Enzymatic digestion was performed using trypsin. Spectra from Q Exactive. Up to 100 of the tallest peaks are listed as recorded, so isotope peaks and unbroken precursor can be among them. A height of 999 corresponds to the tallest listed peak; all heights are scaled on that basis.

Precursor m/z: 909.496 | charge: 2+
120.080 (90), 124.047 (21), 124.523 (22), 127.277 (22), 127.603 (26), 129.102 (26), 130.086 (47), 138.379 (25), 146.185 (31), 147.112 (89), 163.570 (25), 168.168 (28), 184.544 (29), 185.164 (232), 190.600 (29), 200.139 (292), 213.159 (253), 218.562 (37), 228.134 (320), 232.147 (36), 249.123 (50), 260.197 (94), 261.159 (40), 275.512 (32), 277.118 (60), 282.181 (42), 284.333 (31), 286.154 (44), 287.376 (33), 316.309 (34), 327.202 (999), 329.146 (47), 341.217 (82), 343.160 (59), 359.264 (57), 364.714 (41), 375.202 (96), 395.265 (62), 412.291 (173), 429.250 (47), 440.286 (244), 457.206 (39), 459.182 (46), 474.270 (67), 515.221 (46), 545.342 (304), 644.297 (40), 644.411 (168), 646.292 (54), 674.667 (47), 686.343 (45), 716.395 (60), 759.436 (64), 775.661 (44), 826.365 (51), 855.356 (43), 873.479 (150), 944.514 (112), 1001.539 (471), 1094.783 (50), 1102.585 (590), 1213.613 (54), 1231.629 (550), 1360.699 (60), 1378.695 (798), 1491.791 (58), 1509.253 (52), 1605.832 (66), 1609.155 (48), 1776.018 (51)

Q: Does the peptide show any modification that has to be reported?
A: None to report.

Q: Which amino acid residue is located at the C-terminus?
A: K, that is, lysine.

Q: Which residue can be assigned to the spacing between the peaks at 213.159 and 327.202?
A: The distance between the peaks is 114.043, which fits the residue mass of asparagine (N), 114.043.

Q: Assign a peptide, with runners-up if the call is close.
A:
1. VINIFETGANDVWVIK (prob. 99%)

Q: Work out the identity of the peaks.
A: imm. F 120.080, y1-H2O 129.102, y1-NH3 130.086, y1 147.112, a2 185.164, IN-CO internal 200.139, b2 213.159, IN internal 228.134, FE-CO internal 249.123, y2 260.197, IF internal 261.159, FE internal 277.118, VW internal 286.154, b3 327.202, NDV internal 329.146, INI internal 341.217, y3 359.264, NIF internal 375.202, a4 412.291, b4 440.286, NDVW internal 515.221, y4 545.342, y5 644.411, b6 716.395, y6 759.436, y7 873.479, y8 944.514, y9 1001.539, y10 1102.585, y11-H2O 1213.613, y11 1231.629, y12 1378.695, y13 1491.791, y14 1605.832